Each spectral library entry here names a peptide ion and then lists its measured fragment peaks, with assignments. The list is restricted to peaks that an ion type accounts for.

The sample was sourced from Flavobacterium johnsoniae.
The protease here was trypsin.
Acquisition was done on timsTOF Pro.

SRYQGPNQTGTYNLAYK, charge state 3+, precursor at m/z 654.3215
269.124	9	int(GPN)
381.217	12	y3
397.181	8	int(QGPN)
456.227	8	y8-H2O++
457.709	12	b8-NH3++
465.247	8	y8++
466.222	79	b8++
508.236	28	b9-NH3++
516.746	40	b9++
517.250	51	b4-H2O
535.259	50	b4
579.805	8	y10++
592.280	35	b5
608.339	43	y5
713.856	13	y13++
771.409	34	y6
803.381	38	b7
872.459	10	y7
911.457	27	y8-H2O
914.406	14	b8-NH3
929.471	100	y8
931.437	97	b8
1012.516	47	y9-H2O
1030.530	32	y9
Posterior probability: 99%

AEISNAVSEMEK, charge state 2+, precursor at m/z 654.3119
407.194	10	y3
497.226	10	b5-H2O
536.231	11	y4
545.763	12	y10-NH3++
586.286	10	b6
623.269	42	y5
722.341	49	y6
793.383	51	y7
907.420	43	y8
994.452	100	y9
1107.533	12	y10
Posterior probability: 99%

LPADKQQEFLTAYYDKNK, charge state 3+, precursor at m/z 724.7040
282.176	2	b3
389.252	3	y3
451.221	1	y7++
504.276	4	y4
529.271	3	b9++
627.328	2	b11-H2O++
631.827	2	y10++
636.326	2	b11++
649.318	2	y5-H2O
662.848	3	b12-H2O++
663.349	4	b12-NH3++
667.340	11	y5
671.853	2	b12++
718.703	4	parent-H2O+++
744.876	1	b13-NH3++
753.397	1	b13++
815.401	2	y13-H2O++
830.400	12	y6
883.417	3	y7-H2O
888.450	3	y14++
901.439	11	y7
910.460	11	b8
985.466	1	y8-NH3
1002.489	21	y8
1039.523	2	b9-H2O
1115.574	9	y9
1170.614	12	b10
1647.783	2	y13
1783.855	3	b15
1890.933	3	y15
1961.966	13	y16
2040.999	7	y17-H2O
2059.012	48	y17
2172.100	100	parent
Posterior probability: 99%

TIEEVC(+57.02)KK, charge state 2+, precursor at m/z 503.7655
275.211	4	y2
344.179	3	b3
358.158	3	int(EEV)
387.693	10	y6-H2O++
396.698	4	y6++
435.237	5	y3
453.242	4	y7++
473.222	5	b4
518.194	3	int(EEVC(+57.02))
534.311	14	y4
663.350	3	y5
774.385	11	y6-H2O
792.390	100	y6
1006.528	44	parent
Posterior probability: 99%